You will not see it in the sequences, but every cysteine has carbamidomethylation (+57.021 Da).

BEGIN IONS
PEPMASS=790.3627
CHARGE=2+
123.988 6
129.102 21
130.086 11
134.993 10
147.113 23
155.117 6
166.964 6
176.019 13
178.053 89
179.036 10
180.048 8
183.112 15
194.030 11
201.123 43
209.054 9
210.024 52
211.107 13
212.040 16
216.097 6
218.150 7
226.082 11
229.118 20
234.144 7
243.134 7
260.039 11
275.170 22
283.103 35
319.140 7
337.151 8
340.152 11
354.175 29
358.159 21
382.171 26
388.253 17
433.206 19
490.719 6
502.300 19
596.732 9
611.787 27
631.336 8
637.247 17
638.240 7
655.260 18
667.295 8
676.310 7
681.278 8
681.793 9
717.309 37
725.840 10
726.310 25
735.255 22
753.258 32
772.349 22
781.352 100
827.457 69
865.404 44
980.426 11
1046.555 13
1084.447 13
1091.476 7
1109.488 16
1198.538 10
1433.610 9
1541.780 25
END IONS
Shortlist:
- EVELEDPVENIGAK with a calcium ion in place of two protons (+37.947 Da) (unlocalised) [0.90]
Ion assignments:
| m/z | ion |
|---|---|
| 147.113 | y1 |
| 218.150 | y2 |
| 275.170 | y3 |
| 388.253 | y4 |
| 502.300 | y5 |
| 631.336 | y6 |
| 827.457 | y8 |
| 980.426 | y9 |
| 490.719 | y9^2 |
| 1109.488 | y10 |
| 611.787 | y11^2 |
| 676.310 | y12^2 |
| 725.840 | y13^2 |
| 229.118 | b2 |
| 358.159 | b3 |
| 753.258 | b6 |
| 1433.610 | b13 |
| 129.102 | y1-H2O |
| 130.086 | y1-NH3 |
| 1091.476 | y10-H2O |
| 667.295 | y12-H2O^2 |
| 211.107 | b2-H2O |
| 340.152 | b3-H2O |
| 735.255 | b6-H2O |
| 201.123 | a2 |
| 781.352 | prec-H2O^2 |
| 243.134 | internal-EL |

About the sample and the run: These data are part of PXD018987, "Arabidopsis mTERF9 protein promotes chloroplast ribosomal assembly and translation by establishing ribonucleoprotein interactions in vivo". Biological source: Arabidopsis thaliana. The proteins had been digested by trypsin. The data come from Q Exactive.